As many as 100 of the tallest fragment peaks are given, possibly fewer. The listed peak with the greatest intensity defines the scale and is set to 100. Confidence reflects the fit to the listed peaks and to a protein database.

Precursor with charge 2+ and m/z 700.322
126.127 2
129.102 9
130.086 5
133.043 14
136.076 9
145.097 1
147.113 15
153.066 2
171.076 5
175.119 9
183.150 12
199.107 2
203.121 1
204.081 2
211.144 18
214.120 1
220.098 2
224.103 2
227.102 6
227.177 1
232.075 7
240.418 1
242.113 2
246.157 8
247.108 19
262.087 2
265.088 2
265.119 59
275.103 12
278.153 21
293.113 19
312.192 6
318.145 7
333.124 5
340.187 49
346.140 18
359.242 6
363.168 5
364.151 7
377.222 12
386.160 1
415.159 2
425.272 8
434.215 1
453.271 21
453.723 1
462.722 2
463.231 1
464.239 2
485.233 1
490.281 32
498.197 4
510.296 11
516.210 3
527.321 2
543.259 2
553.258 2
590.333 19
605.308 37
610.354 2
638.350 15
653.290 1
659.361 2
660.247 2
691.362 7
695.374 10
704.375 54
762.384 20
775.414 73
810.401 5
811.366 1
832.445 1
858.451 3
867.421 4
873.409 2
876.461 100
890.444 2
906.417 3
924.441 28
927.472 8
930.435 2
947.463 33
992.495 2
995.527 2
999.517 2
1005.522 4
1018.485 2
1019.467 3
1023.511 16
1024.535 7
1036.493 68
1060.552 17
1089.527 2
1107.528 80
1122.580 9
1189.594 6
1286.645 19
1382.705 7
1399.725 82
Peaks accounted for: 175.119 y1 +R | 246.157 y2 +A | 359.242 y3 +I | 490.281 y4 +M | 605.308 y5 +D | 704.375 y6 +V | 775.414 y7 +A | 876.461 y8 +T | 1036.493 y9 +C(cam) | 1107.528 y10 +A | 293.113 b2 +EY | 364.151 b3 +A | 858.451 y8-H2O | 1018.485 y9-H2O | 1019.467 y9-NH3 | 1089.527 y10-H2O | 275.103 b2-H2O | 346.140 b3-H2O | 265.119 a2 | 204.081 int. AC(cam)-CO | 232.075 int. AC(cam) | 262.087 int. C(cam)T | 333.124 int. AC(cam)T | 133.043 imm. C(cam) | 136.076 imm. Y
ID: EYAC(cam)TAVDMIAR
Assignment confidence: confident, 99%
Close rivals: none found
Modified residues: carbamidomethylation on C4
Elemental formula: C58H94N16O20S2
Monoisotopic mass: 1398.6272 Da
Species: Trichoplusia ni

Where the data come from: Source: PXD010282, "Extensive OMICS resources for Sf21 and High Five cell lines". Species listed for the study: Spodoptera frugiperda and Trichoplusia ni. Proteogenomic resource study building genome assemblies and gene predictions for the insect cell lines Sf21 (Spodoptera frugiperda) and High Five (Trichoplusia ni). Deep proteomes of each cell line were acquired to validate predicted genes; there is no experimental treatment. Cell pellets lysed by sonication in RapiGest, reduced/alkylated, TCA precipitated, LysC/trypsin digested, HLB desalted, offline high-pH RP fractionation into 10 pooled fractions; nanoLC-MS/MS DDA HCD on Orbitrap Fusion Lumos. The digestion used trypsin. The peak lists were processed by MaxQuant, which moves fragments of known charge to their 1+ m/z.